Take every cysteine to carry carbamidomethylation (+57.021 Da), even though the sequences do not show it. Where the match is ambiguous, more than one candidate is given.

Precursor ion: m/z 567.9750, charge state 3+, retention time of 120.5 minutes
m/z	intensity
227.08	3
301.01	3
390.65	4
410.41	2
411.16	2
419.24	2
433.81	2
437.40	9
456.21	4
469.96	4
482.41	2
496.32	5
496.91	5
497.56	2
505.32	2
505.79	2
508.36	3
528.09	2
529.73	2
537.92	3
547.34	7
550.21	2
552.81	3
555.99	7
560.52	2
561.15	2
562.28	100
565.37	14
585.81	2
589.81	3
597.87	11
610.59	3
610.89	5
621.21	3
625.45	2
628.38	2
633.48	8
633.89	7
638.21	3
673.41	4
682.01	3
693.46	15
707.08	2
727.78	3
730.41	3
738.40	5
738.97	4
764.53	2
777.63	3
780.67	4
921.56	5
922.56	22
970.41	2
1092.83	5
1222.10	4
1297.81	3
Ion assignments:
y3	437.40
b10(2+)	469.96
b5	482.41
y4	508.36
p-H2O(3+)	562.28
y5	565.37
b13(2+)	597.87
b6	610.59
y12(2+)	610.89
b14(2+)	633.48
y14(2+)	682.01
y6	693.46
b15(2+)	707.08
y7	764.53
b8	780.67
y9	922.56
y11	1092.83
Likeliest peptide: ILIAAQGLGTAQGAFDR, 0.99
Mods: none
Formula: C75H124N22O23
Precursor mass error: -10.4 ppm
Protein: Acyl-CoA dehydrogenase (acdA1, A0A975B665)
Position in protein: 247-263
Precursor neutral mass: 1700.903 Da
Residues the ladder does not order: G7-L8, G9-T10, D16-R17

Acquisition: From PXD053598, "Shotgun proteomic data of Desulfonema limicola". Species: Desulfonema limicola str. Jadebusen. Cell pellets lysed in urea/thiourea buffer, reduced, alkylated, trypsin in-solution digest; 1 µg peptides on nanoRSLC trap plus 25 cm C18 column, 240-min gradient, captive spray ESI positive, amaZon speed ETD ion trap, top-20 MS/MS. Conditions of this sample: strain: Jadebusen; material: cells; extract: whole-cell urea/thiourea lysate, tryptic in-solution digest (shotgun). Digested with trypsin. The peptides were measured on Bruker Daltonics amaZon series. Fragment tolerance: 0.5 m/z.